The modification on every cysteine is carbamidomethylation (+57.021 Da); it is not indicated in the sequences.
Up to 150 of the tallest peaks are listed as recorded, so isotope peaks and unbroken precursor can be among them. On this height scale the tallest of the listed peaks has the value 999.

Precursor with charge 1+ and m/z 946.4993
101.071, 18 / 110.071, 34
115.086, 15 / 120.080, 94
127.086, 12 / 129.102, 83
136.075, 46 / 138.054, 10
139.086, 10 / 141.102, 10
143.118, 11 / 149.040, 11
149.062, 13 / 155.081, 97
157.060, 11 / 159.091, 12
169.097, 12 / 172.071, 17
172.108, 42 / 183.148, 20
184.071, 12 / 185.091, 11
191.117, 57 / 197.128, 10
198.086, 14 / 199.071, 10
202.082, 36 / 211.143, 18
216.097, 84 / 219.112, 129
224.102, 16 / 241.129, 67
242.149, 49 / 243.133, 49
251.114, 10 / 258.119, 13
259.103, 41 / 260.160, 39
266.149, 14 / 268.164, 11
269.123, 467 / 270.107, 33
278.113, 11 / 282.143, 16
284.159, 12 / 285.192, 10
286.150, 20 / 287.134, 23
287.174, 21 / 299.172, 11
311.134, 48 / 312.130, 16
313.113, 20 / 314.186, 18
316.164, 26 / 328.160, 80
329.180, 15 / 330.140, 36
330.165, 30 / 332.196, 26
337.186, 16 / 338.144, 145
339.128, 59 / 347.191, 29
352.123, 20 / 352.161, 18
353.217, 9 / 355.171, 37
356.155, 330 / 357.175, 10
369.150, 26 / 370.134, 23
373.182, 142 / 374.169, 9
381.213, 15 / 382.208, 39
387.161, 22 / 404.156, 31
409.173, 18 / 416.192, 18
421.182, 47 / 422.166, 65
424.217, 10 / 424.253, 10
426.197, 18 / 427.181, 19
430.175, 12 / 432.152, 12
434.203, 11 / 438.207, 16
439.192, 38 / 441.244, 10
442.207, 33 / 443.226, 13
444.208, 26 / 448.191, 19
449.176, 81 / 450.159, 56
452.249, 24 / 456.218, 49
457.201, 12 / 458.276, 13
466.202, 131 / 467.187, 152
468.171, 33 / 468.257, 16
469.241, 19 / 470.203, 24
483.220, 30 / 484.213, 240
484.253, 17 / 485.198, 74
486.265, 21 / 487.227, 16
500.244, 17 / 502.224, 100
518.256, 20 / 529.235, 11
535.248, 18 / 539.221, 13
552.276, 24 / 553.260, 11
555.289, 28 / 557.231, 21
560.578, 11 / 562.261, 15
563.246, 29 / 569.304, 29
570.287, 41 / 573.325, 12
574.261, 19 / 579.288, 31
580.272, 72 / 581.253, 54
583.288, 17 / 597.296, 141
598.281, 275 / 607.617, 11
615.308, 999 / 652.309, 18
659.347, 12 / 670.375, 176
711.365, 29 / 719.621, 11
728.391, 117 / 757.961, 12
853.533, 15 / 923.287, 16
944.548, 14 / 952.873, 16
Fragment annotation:
ion	m/z
y2	260.16
y3	347.19
y5	518.26
y6	615.31
y7	728.39
b2	219.11
b3	332.20
b5	486.27
y2-H2O	242.15
y3-H2O	329.18
y4-H2O	443.23
y4-NH3	444.21
y5-H2O	500.24
y6-H2O	597.30
y6-NH3	598.28
y7-NH3	711.37
b5-H2O	468.26
b6-NH3	583.29
a2	191.12
a5	458.28
int. GNS	259.10
int. LPG	268.16
int. PGN	269.12
int. NSQ-H2O	312.13
int. NSQ	330.14
int. PGNS	356.16
int. LPGN	382.21
int. GNSQ	387.16
int. PGNSQ	484.21
immonium Q	101.07
immonium F	120.08
Leading candidate: FALPGNSQL (confidence 99%)
PTMs: none
Error: +0.0 ppm
Share of listed intensity explained: 48%
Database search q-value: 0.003
Protein: NADH-cytochrome b5 reductase-like (CYB5RL, Q6IPT4)
Position in protein: 97-105
Order taken from the database: F1-A2, Q8-L9

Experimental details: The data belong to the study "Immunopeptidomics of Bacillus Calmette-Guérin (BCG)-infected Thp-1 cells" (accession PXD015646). Experimental condition: organism: Homo sapiens infected with Mycobacterium bovis BCG; strain: THP-1; material: macrophage-like cells (PMA-differentiated); treatment: infection with BCG-GFP; extract: HLA class I-bound peptides (W6/32 immunoprecipitation); fraction: pooled even HPLC fractions. No digest: the peptides were measured without adding a protease. Mass spectrometer: Orbitrap Fusion Lumos.